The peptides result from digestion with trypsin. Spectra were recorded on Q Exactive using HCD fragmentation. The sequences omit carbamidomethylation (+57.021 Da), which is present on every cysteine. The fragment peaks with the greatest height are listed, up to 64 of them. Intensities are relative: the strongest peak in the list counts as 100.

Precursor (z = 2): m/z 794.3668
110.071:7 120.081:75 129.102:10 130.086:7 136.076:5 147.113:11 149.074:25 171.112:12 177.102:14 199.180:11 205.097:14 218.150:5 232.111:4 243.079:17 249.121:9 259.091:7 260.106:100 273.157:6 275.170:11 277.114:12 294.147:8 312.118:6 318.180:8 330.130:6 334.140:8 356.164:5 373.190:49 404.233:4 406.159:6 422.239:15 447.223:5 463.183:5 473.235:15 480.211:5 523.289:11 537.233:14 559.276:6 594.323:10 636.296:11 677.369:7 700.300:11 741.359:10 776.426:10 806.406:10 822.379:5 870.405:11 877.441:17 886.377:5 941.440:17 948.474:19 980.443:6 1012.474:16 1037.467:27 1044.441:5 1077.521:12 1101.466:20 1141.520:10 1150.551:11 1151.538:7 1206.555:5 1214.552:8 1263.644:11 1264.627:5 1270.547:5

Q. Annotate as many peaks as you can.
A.
| m/z | ion |
|---|---|
| 147.11 | y1 |
| 218.15 | y2 |
| 275.17 | y3 |
| 422.24 | y4 |
| 523.29 | y5 |
| 594.32 | y6 |
| 741.36 | y7 |
| 870.41 | y8 |
| 941.44 | y9 |
| 1012.47 | y10 |
| 1141.52 | y11 |
| 171.11 | b2 |
| 318.18 | b3 |
| 447.22 | b4 |
| 129.10 | y1-H2O |
| 130.09 | y1-NH3 |
| 806.41 | y8-CH4SO |
| 877.44 | y9-CH4SO |
| 948.47 | y10-CH4SO |
| 1077.52 | y11-CH4SO |
| 1206.56 | y12-CH4SO |
| 312.12 | internal-EEA-H2O |
| 330.13 | internal-EEA |
| 334.14 | internal-GFE |
| 406.16 | internal-FEE |
| 463.18 | internal-GFEE |
| 120.08 | imm. F |

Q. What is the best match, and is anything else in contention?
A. IGFEEAAEM(ox)ATFGAK
Probability: 90%

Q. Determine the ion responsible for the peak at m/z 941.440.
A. The ion observed at m/z 941.440 is y9. It represents the last 9 residues (AEMATFGAK), charge 1+.

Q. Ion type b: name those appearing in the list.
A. b2, b3 and b4.

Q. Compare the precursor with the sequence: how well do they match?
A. Theory gives m/z 794.3716; the error is then -6.1 ppm.

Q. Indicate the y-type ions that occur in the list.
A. y1, y2, y3, y4, y5, y6, y7, y8, y9, y10 and y11.